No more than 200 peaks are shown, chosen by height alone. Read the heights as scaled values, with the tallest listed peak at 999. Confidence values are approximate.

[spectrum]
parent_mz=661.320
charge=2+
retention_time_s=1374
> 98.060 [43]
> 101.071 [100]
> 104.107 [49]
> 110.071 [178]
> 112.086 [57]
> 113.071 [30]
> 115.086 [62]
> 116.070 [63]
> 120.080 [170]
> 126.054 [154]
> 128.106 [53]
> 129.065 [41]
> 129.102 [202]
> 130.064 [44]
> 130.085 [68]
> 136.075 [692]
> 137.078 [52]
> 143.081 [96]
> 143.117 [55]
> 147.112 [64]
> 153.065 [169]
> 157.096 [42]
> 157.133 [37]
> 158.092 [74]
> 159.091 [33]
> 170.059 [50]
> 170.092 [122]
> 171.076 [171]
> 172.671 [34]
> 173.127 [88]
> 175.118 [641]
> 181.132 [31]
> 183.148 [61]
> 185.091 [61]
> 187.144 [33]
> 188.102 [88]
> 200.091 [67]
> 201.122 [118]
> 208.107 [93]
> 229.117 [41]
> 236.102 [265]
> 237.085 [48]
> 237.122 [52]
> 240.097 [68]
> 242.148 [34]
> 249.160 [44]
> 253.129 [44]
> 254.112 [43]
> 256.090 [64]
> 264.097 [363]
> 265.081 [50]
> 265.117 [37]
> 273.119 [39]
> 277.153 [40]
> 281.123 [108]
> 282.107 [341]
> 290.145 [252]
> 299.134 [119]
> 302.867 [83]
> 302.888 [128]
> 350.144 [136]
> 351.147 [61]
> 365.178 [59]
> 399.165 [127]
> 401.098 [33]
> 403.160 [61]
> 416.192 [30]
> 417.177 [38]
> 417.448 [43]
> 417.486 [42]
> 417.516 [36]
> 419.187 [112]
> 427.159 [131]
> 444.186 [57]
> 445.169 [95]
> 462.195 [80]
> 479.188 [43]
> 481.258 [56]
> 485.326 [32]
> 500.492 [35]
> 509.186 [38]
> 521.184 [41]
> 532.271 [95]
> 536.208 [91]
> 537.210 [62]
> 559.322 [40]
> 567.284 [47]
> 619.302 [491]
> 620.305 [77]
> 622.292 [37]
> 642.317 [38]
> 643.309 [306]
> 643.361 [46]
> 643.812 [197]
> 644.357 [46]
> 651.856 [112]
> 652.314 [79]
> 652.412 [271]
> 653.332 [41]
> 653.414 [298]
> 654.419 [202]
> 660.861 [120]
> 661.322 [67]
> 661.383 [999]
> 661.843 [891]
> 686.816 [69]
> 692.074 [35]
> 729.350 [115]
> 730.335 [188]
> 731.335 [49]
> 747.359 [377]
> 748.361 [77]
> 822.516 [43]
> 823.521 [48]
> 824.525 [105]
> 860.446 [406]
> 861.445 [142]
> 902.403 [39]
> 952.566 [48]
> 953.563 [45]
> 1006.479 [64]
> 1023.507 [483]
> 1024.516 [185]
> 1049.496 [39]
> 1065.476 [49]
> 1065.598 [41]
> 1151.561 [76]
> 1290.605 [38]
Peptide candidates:
#1 (+42.01)-QQYLQSIEDR - 0.80
Precursor neutral mass: 1320.625 Da
Fragment ions:
mz,ion
175.118,y1
290.145,y2
419.187,y3
532.271,y4
619.302,y5
747.359,y6
860.446,y7
1023.507,y8
1151.561,y9
171.076,b1
299.134,b2
462.195,b3
158.092,y1-NH3
273.119,y2-NH3
729.350,y6-H2O
730.335,y6-NH3
365.178,y6-H2O++
1006.479,y8-NH3
567.284,y9-H2O++
281.123,b2-H2O
282.107,b2-NH3
444.186,b3-H2O
445.169,b3-NH3
143.081,a1
652.314,parent-H2O++
661.322,parent++
173.127,int. SI-CO
201.122,int. SI
242.148,int. LQ
249.160,int. YL-CO
277.153,int. YL
101.071,Q immonium
112.086,R-NH3 immonium
136.075,Y immonium
137.078,Y immonium isotope
620.305,y5 isotope
731.335,y6-NH3 isotope
748.361,y6 isotope
861.445,y7 isotope
1024.516,y8 isotope

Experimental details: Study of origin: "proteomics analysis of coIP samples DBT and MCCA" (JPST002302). The biological source of the sample is Mus musculus. Recorded for this sample: genotype: wild type; treatment: anti-MCCA antibody pull-down. The peptides come from proteins digested with trypsin. For these measurements the instrument was Q Exactive and fragmentation was done by HCD.